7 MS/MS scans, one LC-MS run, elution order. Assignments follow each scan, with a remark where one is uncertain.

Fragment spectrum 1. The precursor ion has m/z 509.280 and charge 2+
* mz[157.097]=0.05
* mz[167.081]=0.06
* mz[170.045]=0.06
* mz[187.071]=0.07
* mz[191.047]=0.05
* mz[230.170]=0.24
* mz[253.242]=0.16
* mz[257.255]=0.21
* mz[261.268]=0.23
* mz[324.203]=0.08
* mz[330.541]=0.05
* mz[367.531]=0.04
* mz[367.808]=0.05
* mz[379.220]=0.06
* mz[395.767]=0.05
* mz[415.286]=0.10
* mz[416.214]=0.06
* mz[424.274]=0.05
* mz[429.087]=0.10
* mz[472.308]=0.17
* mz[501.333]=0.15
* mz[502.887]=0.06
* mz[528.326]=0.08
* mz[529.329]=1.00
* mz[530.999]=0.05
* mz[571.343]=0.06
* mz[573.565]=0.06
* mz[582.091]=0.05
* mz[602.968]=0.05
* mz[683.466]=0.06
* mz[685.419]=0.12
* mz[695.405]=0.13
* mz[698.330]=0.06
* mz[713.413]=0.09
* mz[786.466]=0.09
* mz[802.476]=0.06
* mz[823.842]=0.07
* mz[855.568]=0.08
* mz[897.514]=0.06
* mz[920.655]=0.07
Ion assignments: 415.286 -> b_2+; 472.308 -> b_3+; 529.329 -> b_4+; 713.413 -> b_6+; 187.071 -> y_2-NH3+; 695.405 -> b_6-H2O+; 501.333 -> a_4+; 685.419 -> a_6+; 230.170 -> cleaved tag
Candidates:
1) K[TMT6plex]GGGPSTNA | doubtful, 35%
2) [TMT6plex]-KGGGPSTNA | doubtful, 10%
Positional isomers that this scan does not fully resolve.
Precursor neutral mass: 1016.545 Da

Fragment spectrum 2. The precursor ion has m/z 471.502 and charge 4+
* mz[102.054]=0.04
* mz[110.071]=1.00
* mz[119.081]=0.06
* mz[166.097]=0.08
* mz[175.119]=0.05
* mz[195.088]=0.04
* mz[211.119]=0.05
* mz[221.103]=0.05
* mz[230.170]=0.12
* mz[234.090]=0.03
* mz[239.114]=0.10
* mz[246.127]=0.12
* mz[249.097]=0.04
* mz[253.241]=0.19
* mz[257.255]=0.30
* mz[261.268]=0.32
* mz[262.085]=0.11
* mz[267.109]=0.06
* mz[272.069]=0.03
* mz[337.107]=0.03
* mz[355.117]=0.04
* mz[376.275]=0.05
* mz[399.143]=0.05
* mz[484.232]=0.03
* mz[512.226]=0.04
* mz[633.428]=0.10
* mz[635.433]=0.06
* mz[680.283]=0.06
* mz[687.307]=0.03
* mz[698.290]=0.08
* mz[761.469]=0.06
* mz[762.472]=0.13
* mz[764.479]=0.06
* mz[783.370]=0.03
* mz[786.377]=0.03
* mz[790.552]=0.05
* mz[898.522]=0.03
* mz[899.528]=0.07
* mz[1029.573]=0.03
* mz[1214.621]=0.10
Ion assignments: 376.275 -> y_1+; 790.552 -> y_3+; 239.114 -> b_2+; 399.143 -> b_3+; 512.226 -> b_4+; 698.290 -> b_6+; 221.103 -> b_2-H2O+; 680.283 -> b_6-H2O+; 211.119 -> a_2+; 484.232 -> a_4+; 102.054 -> immonium E; 110.071 -> immonium H; 230.170 -> cleaved tag
Candidates:
1) HTC[Carbamidomethyl]IADEHEGK[TMT6plex]K[TMT6plex] | fairly confident, 90%
Intensity explained: 44%; Precursor neutral mass: 1881.979 Da

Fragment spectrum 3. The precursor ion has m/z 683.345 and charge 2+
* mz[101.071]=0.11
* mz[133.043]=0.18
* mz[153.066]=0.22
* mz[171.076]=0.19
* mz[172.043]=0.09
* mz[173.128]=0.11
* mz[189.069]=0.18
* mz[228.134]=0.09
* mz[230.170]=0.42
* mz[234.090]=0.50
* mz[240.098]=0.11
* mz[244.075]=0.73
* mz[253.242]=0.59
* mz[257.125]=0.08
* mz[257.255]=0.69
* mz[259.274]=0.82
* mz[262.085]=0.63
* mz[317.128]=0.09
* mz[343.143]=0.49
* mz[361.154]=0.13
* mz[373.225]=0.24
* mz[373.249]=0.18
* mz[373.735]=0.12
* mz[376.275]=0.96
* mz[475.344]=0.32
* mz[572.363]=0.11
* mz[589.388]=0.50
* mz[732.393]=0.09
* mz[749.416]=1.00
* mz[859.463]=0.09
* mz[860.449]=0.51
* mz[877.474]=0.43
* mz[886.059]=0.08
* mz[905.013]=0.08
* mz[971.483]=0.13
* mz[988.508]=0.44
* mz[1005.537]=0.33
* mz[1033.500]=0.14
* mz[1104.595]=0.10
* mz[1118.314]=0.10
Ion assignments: 376.275 -> y_1+; 475.344 -> y_2+; 589.388 -> y_3+; 749.416 -> y_4+; 877.474 -> y_5+; 1005.537 -> y_6+; 1104.595 -> y_7+; 262.085 -> b_2+; 361.154 -> b_3+; 572.363 -> y_3-NH3+; 732.393 -> y_4-NH3+; 860.449 -> y_5-NH3+; 988.508 -> y_6-NH3+; 244.075 -> b_2-H2O+; 343.143 -> b_3-H2O+; 133.043 -> a_1+; 234.090 -> a_2+; 228.134 -> int. VQ; 257.125 -> int. QQ; 101.071 -> immonium Q; 230.170 -> cleaved tag
Candidates:
1) C[Carbamidomethyl]TVQQC[Carbamidomethyl]NVK[TMT6plex] | confident, 99%
Intensity explained: 66%; Precursor neutral mass: 1364.675 Da

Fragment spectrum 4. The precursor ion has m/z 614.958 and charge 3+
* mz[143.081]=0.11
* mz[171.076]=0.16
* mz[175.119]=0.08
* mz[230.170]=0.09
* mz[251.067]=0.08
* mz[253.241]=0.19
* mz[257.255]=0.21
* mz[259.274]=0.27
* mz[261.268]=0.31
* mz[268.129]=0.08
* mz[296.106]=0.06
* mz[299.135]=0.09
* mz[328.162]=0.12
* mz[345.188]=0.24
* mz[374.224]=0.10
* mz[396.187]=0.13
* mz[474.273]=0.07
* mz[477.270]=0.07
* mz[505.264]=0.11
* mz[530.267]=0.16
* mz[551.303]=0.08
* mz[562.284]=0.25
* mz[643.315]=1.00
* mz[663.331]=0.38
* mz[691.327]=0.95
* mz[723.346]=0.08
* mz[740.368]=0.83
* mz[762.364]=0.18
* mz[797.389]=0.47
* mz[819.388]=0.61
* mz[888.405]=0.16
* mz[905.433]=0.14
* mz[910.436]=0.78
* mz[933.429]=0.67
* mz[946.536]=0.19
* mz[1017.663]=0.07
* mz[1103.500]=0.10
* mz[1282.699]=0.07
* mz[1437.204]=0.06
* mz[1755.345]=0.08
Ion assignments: 175.119 -> y_1+; 345.188 -> y_3+; 530.267 -> y_5+; 643.315 -> y_6+; 740.368 -> y_7+; 797.389 -> y_8+; 910.436 -> y_9+; 374.224 -> b_2+; 505.264 -> b_3+; 562.284 -> b_4+; 691.327 -> b_5+; 762.364 -> b_6+; 819.388 -> b_7+; 933.429 -> b_8+; 1103.500 -> b_10+; 328.162 -> y_3-NH3+; 723.346 -> y_7-NH3+; 477.270 -> a_3+; 663.331 -> a_5+; 905.433 -> a_8+; 143.081 -> int. P[Oxidation]G-CO; 171.076 -> int. P[Oxidation]G; 268.129 -> int. P[Oxidation]GP; 299.135 -> int. P[Oxidation]GQ; 396.187 -> int. PP[Oxidation]GQ; 230.170 -> cleaved tag
Candidates:
1) [TMT6plex]-GSMGEAGNP[Oxidation]GPP[Oxidation]GQP[Oxidation]GR | leaning, 75%
Precursor neutral mass: 1841.852 Da

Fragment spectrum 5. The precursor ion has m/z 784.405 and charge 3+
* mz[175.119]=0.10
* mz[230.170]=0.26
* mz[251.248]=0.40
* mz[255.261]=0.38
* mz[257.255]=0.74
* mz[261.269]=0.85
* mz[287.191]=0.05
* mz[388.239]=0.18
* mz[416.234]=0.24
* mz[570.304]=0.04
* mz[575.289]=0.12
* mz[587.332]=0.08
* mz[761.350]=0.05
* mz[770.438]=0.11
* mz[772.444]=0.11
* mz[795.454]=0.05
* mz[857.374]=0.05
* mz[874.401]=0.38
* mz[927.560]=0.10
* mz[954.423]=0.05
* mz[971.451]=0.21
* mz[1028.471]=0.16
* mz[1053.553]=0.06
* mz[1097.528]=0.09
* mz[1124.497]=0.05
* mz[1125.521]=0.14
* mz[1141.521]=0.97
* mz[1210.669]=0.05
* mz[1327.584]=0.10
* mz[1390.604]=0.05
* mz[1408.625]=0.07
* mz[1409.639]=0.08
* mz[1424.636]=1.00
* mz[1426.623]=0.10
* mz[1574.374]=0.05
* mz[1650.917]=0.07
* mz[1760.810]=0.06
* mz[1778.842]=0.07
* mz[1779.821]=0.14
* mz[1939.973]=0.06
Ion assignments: 175.119 -> y_1+; 575.289 -> y_6+; 761.350 -> y_8+; 874.401 -> y_9+; 971.451 -> y_10+; 1028.471 -> y_11+; 1141.521 -> y_12+; 1327.584 -> y_14+; 1424.636 -> y_15+; 287.191 -> b_1+; 416.234 -> b_2+; 570.304 -> b_4+; 927.560 -> b_5+; 1210.669 -> b_8+; 857.374 -> y_9-NH3+; 954.423 -> y_10-NH3+; 1124.497 -> y_12-NH3+; 388.239 -> a_2+; 795.454 -> int. PGK[TMT6plex]PGE; 230.170 -> cleaved tag
Candidates:
1) [TMT6plex]-GEPGK[TMT6plex]PGEP[Oxidation]GPP[Oxidation]GEAGNTGR | leaning, 75%
Precursor neutral mass: 2350.193 Da

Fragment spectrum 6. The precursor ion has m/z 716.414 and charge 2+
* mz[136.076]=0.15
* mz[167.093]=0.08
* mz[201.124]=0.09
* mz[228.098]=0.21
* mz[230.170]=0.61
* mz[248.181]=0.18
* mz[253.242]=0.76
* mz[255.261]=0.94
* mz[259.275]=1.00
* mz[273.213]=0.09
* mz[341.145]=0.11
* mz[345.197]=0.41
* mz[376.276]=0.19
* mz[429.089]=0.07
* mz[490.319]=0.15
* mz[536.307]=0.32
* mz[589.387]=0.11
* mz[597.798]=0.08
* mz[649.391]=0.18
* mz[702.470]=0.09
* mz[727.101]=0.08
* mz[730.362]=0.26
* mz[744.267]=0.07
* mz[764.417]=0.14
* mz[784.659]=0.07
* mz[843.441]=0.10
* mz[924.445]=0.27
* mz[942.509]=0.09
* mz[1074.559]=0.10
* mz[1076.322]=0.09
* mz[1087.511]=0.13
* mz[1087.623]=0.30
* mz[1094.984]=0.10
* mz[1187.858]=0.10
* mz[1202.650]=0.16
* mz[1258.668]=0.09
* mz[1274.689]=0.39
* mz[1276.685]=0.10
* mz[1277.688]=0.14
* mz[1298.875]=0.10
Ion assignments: 376.276 -> y_1+; 490.319 -> y_2+; 589.387 -> y_3+; 702.470 -> y_4+; 1087.623 -> y_8+; 345.197 -> b_1+; 730.362 -> b_5+; 843.441 -> b_6+; 942.509 -> b_7+; 230.170 -> cleaved tag
Candidates:
1) [TMT6plex]-N[Deamidated]GQAEIVNK[TMT6plex] | confident, 99%
Intensity explained: 26%; Precursor neutral mass: 1430.813 Da

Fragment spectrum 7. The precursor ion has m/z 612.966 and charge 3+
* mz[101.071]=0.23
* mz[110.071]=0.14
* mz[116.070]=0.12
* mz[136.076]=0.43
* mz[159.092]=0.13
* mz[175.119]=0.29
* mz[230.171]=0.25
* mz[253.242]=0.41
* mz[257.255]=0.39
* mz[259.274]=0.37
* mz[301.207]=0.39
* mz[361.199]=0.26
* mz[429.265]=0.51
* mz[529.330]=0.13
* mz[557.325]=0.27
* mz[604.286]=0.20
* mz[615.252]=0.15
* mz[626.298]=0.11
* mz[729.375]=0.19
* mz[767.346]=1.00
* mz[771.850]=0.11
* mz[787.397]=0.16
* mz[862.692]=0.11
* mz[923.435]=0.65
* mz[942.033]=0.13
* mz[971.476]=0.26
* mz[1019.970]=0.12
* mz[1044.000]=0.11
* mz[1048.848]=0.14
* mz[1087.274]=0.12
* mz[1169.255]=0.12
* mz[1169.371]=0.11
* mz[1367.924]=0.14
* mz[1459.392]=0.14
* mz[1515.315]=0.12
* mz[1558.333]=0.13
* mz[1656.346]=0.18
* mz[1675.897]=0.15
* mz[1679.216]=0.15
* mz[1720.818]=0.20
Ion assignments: 175.119 -> y_1+; 361.199 -> y_2+; 604.286 -> y_4+; 767.346 -> y_5+; 923.435 -> y_7+; 301.207 -> b_1+; 429.265 -> b_2+; 557.325 -> b_3+; 729.375 -> b_5+; 971.476 -> b_8+; 529.330 -> a_3+; 101.071 -> immonium Q; 136.076 -> immonium Y; 159.092 -> immonium W; 230.171 -> cleaved tag
Candidates:
1) [TMT6plex]-AQQGN[Deamidated]GQGVYNEWR | fairly confident, 90%
Intensity explained: 56%; Precursor neutral mass: 1835.876 Da

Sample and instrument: Sample species: Mytilus galloprovincialis. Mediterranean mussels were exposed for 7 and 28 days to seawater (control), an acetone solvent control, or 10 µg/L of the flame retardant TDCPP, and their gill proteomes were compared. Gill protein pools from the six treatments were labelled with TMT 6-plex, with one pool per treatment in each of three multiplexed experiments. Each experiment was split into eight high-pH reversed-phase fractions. Recorded for this sample: run type: fraction series; material: gills; mixed conditions: control, solvent control (acetone) and TDCPP 10 µg/L at 7 and 28 days; extract: high pH reversed-phase peptide fraction; fraction: fraction 2. The digest was prepared with trypsin. The data come from LTQ Orbitrap Elite.